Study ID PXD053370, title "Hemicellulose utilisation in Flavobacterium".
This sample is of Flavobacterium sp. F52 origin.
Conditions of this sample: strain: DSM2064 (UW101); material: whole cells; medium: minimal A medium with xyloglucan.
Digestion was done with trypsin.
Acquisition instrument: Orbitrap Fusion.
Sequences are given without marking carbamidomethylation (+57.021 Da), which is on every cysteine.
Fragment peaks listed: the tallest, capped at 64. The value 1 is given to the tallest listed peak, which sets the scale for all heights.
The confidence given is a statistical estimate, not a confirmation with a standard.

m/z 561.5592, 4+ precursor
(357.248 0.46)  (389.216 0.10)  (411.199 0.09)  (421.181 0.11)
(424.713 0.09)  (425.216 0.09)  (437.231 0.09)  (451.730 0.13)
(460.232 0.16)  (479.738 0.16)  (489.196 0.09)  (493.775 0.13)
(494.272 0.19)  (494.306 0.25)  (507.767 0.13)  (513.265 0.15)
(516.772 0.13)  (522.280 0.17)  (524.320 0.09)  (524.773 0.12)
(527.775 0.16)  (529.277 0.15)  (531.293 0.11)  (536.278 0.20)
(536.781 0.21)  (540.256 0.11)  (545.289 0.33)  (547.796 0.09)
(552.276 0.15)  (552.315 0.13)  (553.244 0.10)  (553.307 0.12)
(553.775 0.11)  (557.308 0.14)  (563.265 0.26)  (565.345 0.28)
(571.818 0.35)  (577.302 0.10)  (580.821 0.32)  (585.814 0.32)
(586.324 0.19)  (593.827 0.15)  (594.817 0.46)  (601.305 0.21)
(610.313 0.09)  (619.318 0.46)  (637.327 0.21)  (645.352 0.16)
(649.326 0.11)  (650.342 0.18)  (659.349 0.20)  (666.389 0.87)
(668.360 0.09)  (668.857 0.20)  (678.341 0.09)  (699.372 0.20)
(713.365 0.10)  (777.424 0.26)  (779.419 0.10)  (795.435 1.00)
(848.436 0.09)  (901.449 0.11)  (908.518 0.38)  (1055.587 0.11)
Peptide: ELEKHPNAIGVFLETAHPIK
P(correct): 0.99
Close rivals: none
PTMs: none
Elemental formula: C103H163N27O29
Mass error: -1.5 ppm
Matched intensity: 58%
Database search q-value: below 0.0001
Measured neutral mass: 2242.208 Da
Order not shown by the fragments: E1-H5, P6-N7, P18-K20
Marked peaks:
(357.248 0.46)[y3]  (389.216 0.10)[y7-H2O²⁺]  (411.199 0.09)[unassigned]  (421.181 0.11)[unassigned]
(424.713 0.09)[b7²⁺]  (425.216 0.09)[b7²⁺+i]  (437.231 0.09)[unassigned]  (451.730 0.13)[b8-NH3²⁺]
(460.232 0.16)[b8²⁺]  (479.738 0.16)[unassigned]  (489.196 0.09)[unassigned]  (493.775 0.13)[unassigned]
(494.272 0.19)[unassigned]  (494.306 0.25)[y4]  (507.767 0.13)[b9-H2O²⁺]  (513.265 0.15)[unassigned]
(516.772 0.13)[b9²⁺]  (522.280 0.17)[unassigned]  (524.320 0.09)[unassigned]  (524.773 0.12)[unassigned]
(527.775 0.16)[unassigned]  (529.277 0.15)[unassigned]  (531.293 0.11)[unassigned]  (536.278 0.20)[b10-H2O²⁺]
(536.781 0.21)[b10-NH3²⁺]  (540.256 0.11)[unassigned]  (545.289 0.33)[b10²⁺]  (547.796 0.09)[unassigned]
(552.276 0.15)[unassigned]  (552.315 0.13)[internal PNAIGV]  (553.244 0.10)[unassigned]  (553.307 0.12)[unassigned]
(553.775 0.11)[unassigned]  (557.308 0.14)[parent-NH3⁴⁺]  (563.265 0.26)[unassigned]  (565.345 0.28)[y5]
(571.818 0.35)[unassigned]  (577.302 0.10)[unassigned]  (580.821 0.32)[unassigned]  (585.814 0.32)[b11-H2O²⁺]
(586.324 0.19)[unassigned]  (593.827 0.15)[unassigned]  (594.817 0.46)[b11²⁺]  (601.305 0.21)[unassigned]
(610.313 0.09)[unassigned]  (619.318 0.46)[b5-H2O]  (637.327 0.21)[b5]  (645.352 0.16)[unassigned]
(649.326 0.11)[unassigned]  (650.342 0.18)[unassigned]  (659.349 0.20)[b12-H2O²⁺]  (666.389 0.87)[y6]
(668.360 0.09)[b12²⁺]  (668.857 0.20)[unassigned]  (678.341 0.09)[unassigned]  (699.372 0.20)[unassigned]
(713.365 0.10)[unassigned]  (777.424 0.26)[y7-H2O]  (779.419 0.10)[unassigned]  (795.435 1.00)[y7]
(848.436 0.09)[b7]  (901.449 0.11)[b8-H2O]  (908.518 0.38)[y8]  (1055.587 0.11)[y9]